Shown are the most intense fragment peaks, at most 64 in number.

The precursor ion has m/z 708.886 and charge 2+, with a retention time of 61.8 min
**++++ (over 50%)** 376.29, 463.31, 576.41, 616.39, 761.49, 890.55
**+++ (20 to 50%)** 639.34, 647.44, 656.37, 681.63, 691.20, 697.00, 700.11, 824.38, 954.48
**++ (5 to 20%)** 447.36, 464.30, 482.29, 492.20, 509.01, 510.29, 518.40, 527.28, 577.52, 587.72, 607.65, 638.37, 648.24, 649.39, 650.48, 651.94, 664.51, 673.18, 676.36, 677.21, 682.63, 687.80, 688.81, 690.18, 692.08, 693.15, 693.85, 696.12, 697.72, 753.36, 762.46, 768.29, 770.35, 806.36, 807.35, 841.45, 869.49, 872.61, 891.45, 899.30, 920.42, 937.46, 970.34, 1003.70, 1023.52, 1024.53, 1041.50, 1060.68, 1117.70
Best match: NAGGGGLENALSK[TMT6plex]
ID confidence: 99%
Next best: none
Mods: a TMT 6/10/11-plex tag on K13
Elemental formula: C56[13C]4H102N17[15N]O21
Calculated mass: 1415.7571 Da
Cleavages seen: 11 of 12
Protein: Immunity-related GTPase family Q protein (IRGQ, Q8WZA9)
Species: Homo sapiens
Order taken from the database: none
Fragment ions:
376.29  y(1)
463.31  y(2)
576.41  y(3)
647.44  y(4)
761.49  y(5)
890.55  y(6)
1003.70  y(7)
1060.68  y(8)
1117.70  y(9)
616.39  y(11)++
651.94  y(12)++
527.28  b(7)
656.37  b(8)
770.35  b(9)
841.45  b(10)
954.48  b(11)
1041.50  b(12)
872.61  y(6)-H2O
510.29  b(7)-NH3
638.37  b(8)-H2O
639.34  b(8)-NH3
753.36  b(9)-NH3
824.38  b(10)-NH3
937.46  b(11)-NH3
1023.52  b(12)-H2O
1024.53  b(12)-NH3
700.11  p-H2O++
464.30  y(2) M+1
577.52  y(3) M+1
762.46  y(5) M+1
891.45  y(6) M+1

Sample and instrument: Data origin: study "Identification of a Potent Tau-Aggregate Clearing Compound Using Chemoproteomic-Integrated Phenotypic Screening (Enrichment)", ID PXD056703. The sample derives from Homo sapiens. Proteins were proteolysed with trypsin. The mass spectrometer used was Orbitrap Fusion Lumos, with CID as the fragmentation method. Fragments were measured at unit resolution, so match them within 0.5 m/z.